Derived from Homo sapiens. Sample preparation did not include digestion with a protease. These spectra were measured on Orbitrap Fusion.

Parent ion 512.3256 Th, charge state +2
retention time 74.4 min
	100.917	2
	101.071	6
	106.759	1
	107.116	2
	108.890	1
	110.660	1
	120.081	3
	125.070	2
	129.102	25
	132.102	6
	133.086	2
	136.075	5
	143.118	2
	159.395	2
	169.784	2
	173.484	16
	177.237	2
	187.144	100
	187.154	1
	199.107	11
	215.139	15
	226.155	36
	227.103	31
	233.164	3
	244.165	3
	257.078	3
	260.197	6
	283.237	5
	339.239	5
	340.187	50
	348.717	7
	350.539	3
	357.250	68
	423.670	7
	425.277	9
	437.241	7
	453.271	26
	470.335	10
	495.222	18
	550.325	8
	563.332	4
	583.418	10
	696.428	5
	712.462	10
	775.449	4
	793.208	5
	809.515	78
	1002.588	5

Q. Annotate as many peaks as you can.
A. 132.102 is y1 +L; 260.197 is y2 +K; 357.250 is y3 +P; 470.335 is y4 +L; 583.418 is y5 +I; 712.462 is y6 +E; 809.515 is y7 +P; 215.139 is b2 +TI; 339.239 is y3-H2O; 187.144 is a2; 199.107 is int. PE-CO; 226.155 is int. PK; 227.103 is int. PE; 340.187 is int. IPE; 453.271 is int. IPEI; 550.325 is int. PEILP

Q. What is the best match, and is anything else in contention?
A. TIPEILPKL
P(correct): 99%

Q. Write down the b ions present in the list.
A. b2.